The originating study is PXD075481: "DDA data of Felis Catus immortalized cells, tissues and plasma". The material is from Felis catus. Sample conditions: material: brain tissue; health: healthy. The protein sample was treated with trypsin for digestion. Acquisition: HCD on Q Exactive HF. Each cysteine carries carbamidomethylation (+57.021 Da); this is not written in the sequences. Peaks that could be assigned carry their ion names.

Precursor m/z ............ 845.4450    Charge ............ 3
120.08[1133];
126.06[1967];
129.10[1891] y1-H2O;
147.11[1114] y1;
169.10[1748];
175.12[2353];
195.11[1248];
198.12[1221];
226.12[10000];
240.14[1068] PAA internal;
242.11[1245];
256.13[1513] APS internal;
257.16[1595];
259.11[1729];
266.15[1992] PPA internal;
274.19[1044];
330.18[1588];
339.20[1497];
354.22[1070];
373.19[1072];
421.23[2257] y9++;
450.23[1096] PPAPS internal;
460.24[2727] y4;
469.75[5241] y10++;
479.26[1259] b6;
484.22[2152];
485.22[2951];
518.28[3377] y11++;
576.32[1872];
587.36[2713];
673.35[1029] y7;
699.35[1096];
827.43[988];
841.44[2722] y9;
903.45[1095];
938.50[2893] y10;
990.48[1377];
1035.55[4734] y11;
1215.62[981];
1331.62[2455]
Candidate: GGGLPPAPSPTSPASPQPPPAAAAPSEK
Confidence: strong
Next best: none
Molecular formula: C112H176N30O37
Monoisotopic mass: 2533.2813 Da
Mass error: +12.6 ppm
Matched intensity: 42%
Bonds covered: 7 of 27
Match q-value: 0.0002
From protein: SAM domain-containing protein (ATN1, A0ABI8AKC9)
Neutral mass: 2533.313 Da
Order taken from the database: G1-P6, A7-Q17, P20-A21, P25-E27